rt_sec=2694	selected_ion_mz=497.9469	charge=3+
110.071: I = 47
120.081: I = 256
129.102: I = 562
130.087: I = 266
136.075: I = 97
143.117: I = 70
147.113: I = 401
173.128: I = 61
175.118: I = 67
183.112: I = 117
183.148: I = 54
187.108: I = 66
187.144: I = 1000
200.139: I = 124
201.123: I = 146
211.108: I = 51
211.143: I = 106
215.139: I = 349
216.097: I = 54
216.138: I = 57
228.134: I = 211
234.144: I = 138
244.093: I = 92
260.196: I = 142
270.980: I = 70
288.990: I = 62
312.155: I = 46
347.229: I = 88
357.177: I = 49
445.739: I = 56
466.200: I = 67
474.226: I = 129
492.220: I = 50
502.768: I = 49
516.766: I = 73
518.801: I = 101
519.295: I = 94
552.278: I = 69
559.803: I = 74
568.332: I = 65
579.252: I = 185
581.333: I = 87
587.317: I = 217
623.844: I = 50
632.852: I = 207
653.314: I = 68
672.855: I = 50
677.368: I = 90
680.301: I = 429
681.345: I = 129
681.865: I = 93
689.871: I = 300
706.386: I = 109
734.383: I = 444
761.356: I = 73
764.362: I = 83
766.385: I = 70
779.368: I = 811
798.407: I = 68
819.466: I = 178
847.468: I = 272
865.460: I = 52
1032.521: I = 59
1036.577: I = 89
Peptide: INEVAERVPHLSK
Estimated confidence: 99%
Mods: none; Calculated monoisotopic mass: 1490.8205 Da; Precursor mass error: -1.1 ppm; Share of listed intensity explained: 29%; Cleavages seen: 8 of 12; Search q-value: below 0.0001; Protein's organism: Bacillus atrophaeus; Observed mass: 1490.819 Da; Residues the ladder does not order: A5-V8, P9-H10
Annotation:
147.113 y1
234.144 y2
347.229 y3
581.333 y5
1036.577 y9
518.801 y9^2+
568.332 y10^2+
632.852 y11^2+
689.871 y12^2+
228.134 b2
357.177 b3
129.102 y1-H2O
130.087 y1-NH3
216.138 y2-H2O
623.844 y11-H2O^2+
211.108 b2-NH3
200.139 a2
110.071 imm H
Looks chimeric with: TIVTSEMGR/2 at m/z 497.26, with y1 175.118, b2 215.139, y4 492.220, y5 579.252, y6 680.301, y7 779.368

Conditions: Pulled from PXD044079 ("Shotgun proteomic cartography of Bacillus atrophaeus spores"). Species sampled: Bacillus atrophaeus ATCC 9372. Recorded for this sample: strain: ATCC 9372; material: spores; extract: SDS-PAGE single band, trypsin digest. Cleavage enzyme: trypsin. These spectra were measured on Q Exactive HF.